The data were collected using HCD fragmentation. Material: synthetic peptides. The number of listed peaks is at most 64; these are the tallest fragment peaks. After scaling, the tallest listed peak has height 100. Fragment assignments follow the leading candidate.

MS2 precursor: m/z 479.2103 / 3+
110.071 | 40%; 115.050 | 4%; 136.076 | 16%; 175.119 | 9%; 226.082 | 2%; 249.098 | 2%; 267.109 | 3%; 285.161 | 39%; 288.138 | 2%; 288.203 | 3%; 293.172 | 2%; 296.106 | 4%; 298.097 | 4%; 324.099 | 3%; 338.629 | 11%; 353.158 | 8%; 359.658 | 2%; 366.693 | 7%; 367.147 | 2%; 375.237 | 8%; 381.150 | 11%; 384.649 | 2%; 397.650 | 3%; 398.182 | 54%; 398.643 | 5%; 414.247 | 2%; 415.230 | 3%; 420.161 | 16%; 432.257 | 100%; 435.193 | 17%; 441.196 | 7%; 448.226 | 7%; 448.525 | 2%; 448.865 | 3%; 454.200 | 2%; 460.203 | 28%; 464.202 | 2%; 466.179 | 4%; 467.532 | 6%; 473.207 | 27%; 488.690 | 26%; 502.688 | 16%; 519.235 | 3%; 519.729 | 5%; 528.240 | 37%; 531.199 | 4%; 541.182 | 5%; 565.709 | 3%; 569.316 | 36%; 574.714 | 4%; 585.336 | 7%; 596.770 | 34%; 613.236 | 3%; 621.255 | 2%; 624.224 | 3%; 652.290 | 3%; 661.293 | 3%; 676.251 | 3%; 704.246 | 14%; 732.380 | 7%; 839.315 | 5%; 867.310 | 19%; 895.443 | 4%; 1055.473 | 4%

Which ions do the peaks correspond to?
432.257 -> y4, 398.182 -> y9 3+, 110.071 -> immonium H, 285.161 -> y5 2+, 528.240 -> y8 2+, 569.316 -> y5, 596.770 -> y9 2+, 460.203 -> y11 3+, 473.207 -> p-H2O 3+, 867.310 -> b7, 136.076 -> immonium Y, 502.688 -> b8 2+, 704.246 -> b6, 381.150 -> b4, 175.119 -> y1, 375.237 -> y3, 353.158 -> a4, 732.380 -> y6, 448.226 -> y7 2+, 366.693 -> y6 2+, 441.196 -> y10 3+, 541.182 -> b5, 839.315 -> a7, 519.729 -> y8-NH3 2+, 531.199 -> b9 2+, 298.097 -> internal-HC(cam), 296.106 -> internal-C(cam)Y-CO, 115.050 -> b2, 895.443 -> y7, 574.714 -> b10 2+, 1055.473 -> y8, 652.290 -> y10-H2O 2+, 661.293 -> y10 2+, 565.709 -> b10-H2O 2+, 624.224 -> internal-HC(cam)YY, 288.203 -> y2, 676.251 -> a6, 267.109 -> internal-EH, 324.099 -> internal-C(cam)Y, 519.235 -> y8-H2O 2+, 415.230 -> y4-NH3, 249.098 -> internal-EH-H2O, 414.247 -> y4-H2O, 226.082 -> b3-H2O

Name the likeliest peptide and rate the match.
GGEHC(cam)YYHGSIR
How sure: secure